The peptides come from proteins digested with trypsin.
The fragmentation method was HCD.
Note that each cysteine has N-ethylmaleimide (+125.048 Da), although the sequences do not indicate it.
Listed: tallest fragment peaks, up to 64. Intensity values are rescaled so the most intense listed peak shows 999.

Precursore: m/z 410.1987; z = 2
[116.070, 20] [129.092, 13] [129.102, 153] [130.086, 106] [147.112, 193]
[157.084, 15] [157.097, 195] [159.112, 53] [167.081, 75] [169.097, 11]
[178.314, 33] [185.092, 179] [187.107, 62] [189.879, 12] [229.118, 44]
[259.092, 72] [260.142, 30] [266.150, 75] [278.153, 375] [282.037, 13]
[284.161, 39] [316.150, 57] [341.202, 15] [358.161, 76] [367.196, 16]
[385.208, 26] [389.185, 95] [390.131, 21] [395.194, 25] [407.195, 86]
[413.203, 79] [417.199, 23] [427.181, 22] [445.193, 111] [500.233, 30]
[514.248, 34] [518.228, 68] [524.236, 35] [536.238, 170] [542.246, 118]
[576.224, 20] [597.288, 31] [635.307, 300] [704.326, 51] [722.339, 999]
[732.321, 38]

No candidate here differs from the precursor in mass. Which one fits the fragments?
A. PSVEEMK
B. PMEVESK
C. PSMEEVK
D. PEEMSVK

Answer A: PSVEEMK.

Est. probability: 99%
Annotated peaks:
722.339,y6
278.153,y2
635.307,y5
157.097,a2
147.112,y1
185.092,b2
536.238,y4
129.102,y1-H2O
542.246,b5
445.193,int SVEE
130.086,y1-NH3
389.185,y3-H2O
407.195,y3
413.203,b4
358.161,int VEE
167.081,b2-H2O
266.150,b3-H2O
259.092,int EE
518.228,y4-H2O
187.107,int SV
316.150,int SVE
159.112,int SV-CO
704.326,y6-H2O
229.118,int VE
284.161,b3
524.236,b5-H2O
514.248,a5
260.142,y2-H2O
385.208,a4
395.194,b4-H2O
390.131,int EEM
169.097,int SV-H2O